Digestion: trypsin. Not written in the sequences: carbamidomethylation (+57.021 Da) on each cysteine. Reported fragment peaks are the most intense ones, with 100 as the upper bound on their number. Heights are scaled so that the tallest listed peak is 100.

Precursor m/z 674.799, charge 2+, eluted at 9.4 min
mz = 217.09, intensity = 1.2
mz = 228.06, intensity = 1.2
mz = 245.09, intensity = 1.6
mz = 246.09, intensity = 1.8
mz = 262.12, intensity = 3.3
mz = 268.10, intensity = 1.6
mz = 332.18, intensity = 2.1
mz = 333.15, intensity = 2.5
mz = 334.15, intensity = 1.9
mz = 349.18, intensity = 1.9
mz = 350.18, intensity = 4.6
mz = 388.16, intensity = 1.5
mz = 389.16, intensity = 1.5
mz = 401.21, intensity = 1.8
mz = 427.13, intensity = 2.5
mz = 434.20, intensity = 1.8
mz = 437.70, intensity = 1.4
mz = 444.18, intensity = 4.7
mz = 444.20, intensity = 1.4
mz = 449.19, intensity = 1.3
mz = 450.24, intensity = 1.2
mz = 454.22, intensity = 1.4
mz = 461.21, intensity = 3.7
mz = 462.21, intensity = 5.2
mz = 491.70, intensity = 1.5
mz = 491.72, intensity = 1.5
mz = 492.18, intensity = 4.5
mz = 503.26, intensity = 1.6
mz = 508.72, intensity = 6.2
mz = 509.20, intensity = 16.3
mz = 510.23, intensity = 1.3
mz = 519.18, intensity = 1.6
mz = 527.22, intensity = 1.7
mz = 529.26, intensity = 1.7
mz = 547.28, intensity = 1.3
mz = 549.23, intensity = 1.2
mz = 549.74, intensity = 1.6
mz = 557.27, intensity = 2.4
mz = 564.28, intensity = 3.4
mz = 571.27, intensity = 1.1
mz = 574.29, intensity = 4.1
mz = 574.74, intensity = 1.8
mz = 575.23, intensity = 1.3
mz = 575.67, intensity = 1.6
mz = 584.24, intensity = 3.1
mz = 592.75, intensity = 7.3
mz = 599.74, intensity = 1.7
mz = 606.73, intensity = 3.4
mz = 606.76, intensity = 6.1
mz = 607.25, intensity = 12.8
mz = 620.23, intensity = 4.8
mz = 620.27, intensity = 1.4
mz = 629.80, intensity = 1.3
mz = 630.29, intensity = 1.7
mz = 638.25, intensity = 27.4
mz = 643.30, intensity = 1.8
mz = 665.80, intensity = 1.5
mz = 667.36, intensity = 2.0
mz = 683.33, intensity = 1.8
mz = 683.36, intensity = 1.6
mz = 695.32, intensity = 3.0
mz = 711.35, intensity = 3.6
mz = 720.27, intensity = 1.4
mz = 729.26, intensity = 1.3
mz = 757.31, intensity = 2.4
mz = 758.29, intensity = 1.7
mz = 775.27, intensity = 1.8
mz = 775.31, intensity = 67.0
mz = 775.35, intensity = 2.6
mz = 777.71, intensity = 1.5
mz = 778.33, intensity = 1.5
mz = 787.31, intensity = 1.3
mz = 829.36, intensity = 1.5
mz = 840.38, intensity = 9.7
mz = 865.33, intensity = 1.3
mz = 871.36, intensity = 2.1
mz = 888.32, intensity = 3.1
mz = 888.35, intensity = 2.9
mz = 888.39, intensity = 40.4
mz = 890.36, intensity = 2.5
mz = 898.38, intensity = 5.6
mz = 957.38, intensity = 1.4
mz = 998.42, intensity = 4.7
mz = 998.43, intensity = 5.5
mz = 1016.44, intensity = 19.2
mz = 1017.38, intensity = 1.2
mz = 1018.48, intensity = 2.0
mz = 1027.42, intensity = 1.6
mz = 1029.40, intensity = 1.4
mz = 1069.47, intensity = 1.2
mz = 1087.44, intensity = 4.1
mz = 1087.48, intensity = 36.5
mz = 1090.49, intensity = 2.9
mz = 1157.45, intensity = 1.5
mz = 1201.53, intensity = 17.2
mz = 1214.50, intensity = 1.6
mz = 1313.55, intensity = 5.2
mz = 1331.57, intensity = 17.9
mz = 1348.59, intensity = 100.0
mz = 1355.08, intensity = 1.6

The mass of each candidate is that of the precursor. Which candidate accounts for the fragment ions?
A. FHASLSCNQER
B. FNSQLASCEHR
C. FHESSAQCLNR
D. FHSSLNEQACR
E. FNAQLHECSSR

Which one? E, FNAQLHECSSR.

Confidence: 99%
Matched peaks: 245.09 b2-NH3, 262.12 b2, 333.15 b3, 349.18 y3, 388.16 y6^2, 427.13 int HEC, 444.18 b4-NH3, 450.24 int AQLH, 461.21 b4, 491.72 b8-H2O^2, 492.18 y4-NH3, 508.72 y8^2, 509.20 y4, 557.27 b5-NH3, 574.29 b5, 592.75 y10-NH3^2, 620.23 y5-H2O, 638.25 y5, 665.80 prec-H2O^2, 683.36 a6, 711.35 b6, 757.31 y6-H2O, 758.29 y6-NH3, 775.31 y6, 840.38 b7, 871.36 y7-NH3, 888.39 y7, 998.43 y8-H2O, 1016.44 y8, 1069.47 b9-H2O, 1087.44 b9, 1087.48 y9, 1157.45 b10-NH3, 1201.53 y10, 1348.59 prec